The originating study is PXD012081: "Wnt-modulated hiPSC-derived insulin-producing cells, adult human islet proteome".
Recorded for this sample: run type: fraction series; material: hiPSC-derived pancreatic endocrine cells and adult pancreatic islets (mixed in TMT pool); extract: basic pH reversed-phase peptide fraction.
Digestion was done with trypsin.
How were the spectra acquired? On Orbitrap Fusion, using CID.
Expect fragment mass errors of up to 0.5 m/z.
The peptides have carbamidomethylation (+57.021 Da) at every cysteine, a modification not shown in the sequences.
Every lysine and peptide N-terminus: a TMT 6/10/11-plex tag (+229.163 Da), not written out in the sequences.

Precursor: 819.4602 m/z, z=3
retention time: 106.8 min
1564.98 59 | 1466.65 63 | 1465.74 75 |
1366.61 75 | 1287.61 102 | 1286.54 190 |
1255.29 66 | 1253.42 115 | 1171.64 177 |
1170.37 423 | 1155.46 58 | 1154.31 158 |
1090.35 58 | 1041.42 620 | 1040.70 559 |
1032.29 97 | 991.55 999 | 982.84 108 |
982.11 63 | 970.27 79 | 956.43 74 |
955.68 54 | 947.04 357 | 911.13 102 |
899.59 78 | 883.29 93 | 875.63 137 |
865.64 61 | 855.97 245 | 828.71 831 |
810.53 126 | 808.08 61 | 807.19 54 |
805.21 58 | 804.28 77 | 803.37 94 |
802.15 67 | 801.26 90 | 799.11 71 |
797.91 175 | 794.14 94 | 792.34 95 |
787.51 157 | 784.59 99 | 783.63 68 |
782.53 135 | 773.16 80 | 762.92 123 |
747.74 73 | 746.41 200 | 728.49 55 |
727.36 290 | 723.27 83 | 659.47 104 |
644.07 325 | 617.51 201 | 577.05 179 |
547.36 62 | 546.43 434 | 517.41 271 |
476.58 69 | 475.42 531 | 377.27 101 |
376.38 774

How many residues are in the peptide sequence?
Number of residues: 20.

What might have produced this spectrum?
{"ESAPLTPSSAPVSQESLAVK": 0.99}

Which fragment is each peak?
376.38 is y1 | 475.42 is y2 | 546.43 is y3 | 659.47 is y4 | 746.41 is y5 | 875.63 is y6 | 644.07 is y10^2 | 723.27 is y12^2 | 865.64 is y15^2 | 517.41 is b3 | 828.71 is b6 | 1366.61 is b12 | 855.97 is b15^2 | 899.59 is b16^2 | 991.55 is b18^2 | 1041.42 is b19^2 | 1171.64 is y9-H2O | 810.53 is b6-H2O | 577.05 is b10-H2O^2 | 782.53 is b14-H2O^2 | 947.04 is b17-H2O^2 | 982.84 is b18-H2O^2 | 1032.29 is b19-H2O^2 | 727.36 is b5 or b13^2 | 377.27 is y1 isotope | 476.58 is y2 isotope | 547.36 is y3 isotope

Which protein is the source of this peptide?
DmX-like protein 1 (DMXL1, Q9Y485), residues 2402 to 2421.

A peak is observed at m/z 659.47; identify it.
The ion y4 accounts for m/z 659.47: the last 4 residues (LAVK), charge 1+.

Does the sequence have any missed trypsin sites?
Zero missed sites.

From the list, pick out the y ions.
y1, y2, y3, y4, y5, y6, y10, y12 and y15.